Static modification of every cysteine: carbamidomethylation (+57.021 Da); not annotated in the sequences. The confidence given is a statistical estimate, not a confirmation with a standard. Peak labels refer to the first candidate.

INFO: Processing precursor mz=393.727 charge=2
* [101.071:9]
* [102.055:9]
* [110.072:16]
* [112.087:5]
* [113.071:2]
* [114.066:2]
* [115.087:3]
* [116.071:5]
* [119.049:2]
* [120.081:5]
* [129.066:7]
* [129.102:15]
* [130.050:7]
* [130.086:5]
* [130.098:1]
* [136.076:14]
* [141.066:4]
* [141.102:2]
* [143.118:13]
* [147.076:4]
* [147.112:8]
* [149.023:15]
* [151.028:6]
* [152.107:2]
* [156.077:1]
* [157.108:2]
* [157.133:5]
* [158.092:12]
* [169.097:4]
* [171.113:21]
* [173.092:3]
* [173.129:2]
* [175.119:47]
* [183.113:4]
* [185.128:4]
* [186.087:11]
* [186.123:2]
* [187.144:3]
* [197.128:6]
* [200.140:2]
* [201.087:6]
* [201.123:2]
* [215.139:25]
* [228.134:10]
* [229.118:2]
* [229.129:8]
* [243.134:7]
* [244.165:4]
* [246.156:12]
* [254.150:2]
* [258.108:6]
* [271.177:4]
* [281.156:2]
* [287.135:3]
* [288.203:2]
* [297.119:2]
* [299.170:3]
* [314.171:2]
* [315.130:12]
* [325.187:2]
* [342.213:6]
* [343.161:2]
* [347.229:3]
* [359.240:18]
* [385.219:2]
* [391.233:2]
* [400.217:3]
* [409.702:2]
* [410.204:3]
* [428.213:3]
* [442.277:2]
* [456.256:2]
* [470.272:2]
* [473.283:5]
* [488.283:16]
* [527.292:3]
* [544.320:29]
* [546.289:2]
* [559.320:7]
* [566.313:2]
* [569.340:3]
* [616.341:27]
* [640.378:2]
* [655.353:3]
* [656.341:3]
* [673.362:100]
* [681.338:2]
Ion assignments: 102.055 = immonium E | 112.087 = immonium R-17 | 157.108 = y_1-18 | 157.133 = int LA-28 | 158.092 = y_1-17 | 173.092 = int EA-28 | 175.119 = y_1 | 185.128 = int LA | 186.087 = int AN | 200.140 = int NL-28 | 201.087 = int EA | 215.139 = a_2 | 228.134 = int NL | 229.129 = y_2-17 | 243.134 = b_2 | 246.156 = y_2 | 297.119 = int EAN-18 | 299.170 = int ANL | 314.171 = b_3 | 315.130 = int EAN | 342.213 = y_3-17 | 359.240 = y_3 | 400.217 = a_4 | 410.204 = b_4-18 | 428.213 = b_4 | 456.256 = y_4-17 | 473.283 = y_4 | 527.292 = y_5-17 | 544.320 = y_5 | 655.353 = y_6-18 | 656.341 = y_6-17 | 673.362 = y_6
Peptide matches: {"LEANLAR": 0.99}
Mods: none | Molecular formula: C33H59N11O11 | Monoisotopic mass: 785.4396 Da | Bond coverage: 6 of 6 | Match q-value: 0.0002 | Source protein: Diacylglycerol kinase (Synpcc7942_0401, Q31R86) | Residues: 24-30 | Taxon: Synechococcus elongatus | Precursor neutral mass: 785.439 Da | Order not fixed by the main ion series: none

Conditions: Source species: Synechococcus elongatus PCC 7942 = FACHB-805. Experimental condition: strain: PCC 7942; material: isolated thylakoid membranes; genotype: wild type; medium: BG11; treatment: growth light (40 µmol photons m-2 s-1); time: 14 days. Protease: trypsin. MS used: Q Exactive.